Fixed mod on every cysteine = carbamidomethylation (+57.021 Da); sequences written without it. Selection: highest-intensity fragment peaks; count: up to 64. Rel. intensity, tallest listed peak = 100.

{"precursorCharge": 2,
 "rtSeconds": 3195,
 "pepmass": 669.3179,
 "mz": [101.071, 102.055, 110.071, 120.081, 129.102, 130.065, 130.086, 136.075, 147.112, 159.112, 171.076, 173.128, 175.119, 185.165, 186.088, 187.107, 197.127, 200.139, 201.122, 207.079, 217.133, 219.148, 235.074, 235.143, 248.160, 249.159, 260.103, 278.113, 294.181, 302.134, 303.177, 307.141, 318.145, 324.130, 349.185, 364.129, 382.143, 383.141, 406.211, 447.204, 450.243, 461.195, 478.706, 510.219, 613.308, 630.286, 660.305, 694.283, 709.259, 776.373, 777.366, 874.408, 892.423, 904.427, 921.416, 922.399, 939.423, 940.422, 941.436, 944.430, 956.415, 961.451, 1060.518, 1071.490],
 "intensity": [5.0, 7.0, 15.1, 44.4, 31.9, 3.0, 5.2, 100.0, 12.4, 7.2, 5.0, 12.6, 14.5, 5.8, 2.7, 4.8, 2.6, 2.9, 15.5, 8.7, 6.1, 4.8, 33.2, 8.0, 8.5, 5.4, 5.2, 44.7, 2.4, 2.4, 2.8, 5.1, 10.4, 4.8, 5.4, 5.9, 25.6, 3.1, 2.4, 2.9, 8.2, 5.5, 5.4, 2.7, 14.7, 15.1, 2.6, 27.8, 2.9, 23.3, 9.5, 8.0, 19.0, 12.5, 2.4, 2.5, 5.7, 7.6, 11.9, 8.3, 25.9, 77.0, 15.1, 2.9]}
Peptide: GGYVGQYYFQR - confident
Molecular formula: C63H84N16O17 | Cleavages seen: 8 of 10 | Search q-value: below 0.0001 | From protein: E2 NEDD8-conjugating enzyme (A0A7M7T979) | Position in protein: 168-178 | Residues the ladder does not order: G1-Y3
Ion assignments: immonium Q = 101.071; immonium F = 120.081; immonium Y = 136.075; y1 = 175.119; GQ internal = 186.088; b3-18 = 260.103; b3 = 278.113; y2 = 303.177; y3 = 450.243; y4 = 613.308; precursor-18(2+) = 660.305; y5 = 776.373; y6 = 904.427; y7-17 = 944.430; y7 = 961.451; y8 = 1060.518

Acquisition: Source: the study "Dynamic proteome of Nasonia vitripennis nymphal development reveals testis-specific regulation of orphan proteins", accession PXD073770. Derived from Nasonia vitripennis. Proteomic profiling of heads, legs and testes of Nasonia vitripennis males across four successive pupal stages (white, red-eyed white, bicolor, black nymph), with a focus on testis differentiation. Each tissue and stage was sampled as three independent pools of 64 wasps. The protease used was trypsin. The data come from Q Exactive HF.